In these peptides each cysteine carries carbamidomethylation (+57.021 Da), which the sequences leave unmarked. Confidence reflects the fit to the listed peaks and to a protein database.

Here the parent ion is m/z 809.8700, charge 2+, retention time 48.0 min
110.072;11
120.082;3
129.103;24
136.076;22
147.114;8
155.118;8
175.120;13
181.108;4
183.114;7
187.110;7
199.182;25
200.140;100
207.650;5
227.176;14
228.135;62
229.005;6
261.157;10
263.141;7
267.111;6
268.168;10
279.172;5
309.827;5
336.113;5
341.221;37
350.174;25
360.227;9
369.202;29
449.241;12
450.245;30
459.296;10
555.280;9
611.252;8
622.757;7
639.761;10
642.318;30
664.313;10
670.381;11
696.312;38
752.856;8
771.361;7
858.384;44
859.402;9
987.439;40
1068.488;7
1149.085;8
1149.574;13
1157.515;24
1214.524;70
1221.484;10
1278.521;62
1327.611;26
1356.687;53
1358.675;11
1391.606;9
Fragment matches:
200.140 → a2+
1214.524 → y11-CH4SO+
228.135 → b2+
1278.521 → y11+
858.384 → y7+
987.439 → y8+
696.312 → y12++
341.221 → b3+
642.318 → y5+
369.202 → y3+
1327.611 → y12-CH4SO+
199.182 → int. LL-CO
227.176 → int. LL
175.120 → y1+
110.072 → H immonium
664.313 → y12-CH4SO++
1221.484 → y10+
639.761 → y11++
1391.606 → y12+
555.280 → y4+
752.856 → y13++
611.252 → y10++
771.361 → y6+
Leading candidate: NLLGSM[Oxidation]ESESWGHR
Est. probability: 99%
Modified residues: oxidation on M6
Formula: C67H103N21O24S
Mass error: +3.0 ppm
Backbone bonds with an ion: 11 of 13
Taxon: Homo sapiens
Measured neutral mass: 1617.725 Da

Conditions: Sample organism: Homo sapiens. Ion dissociation was performed by HCD.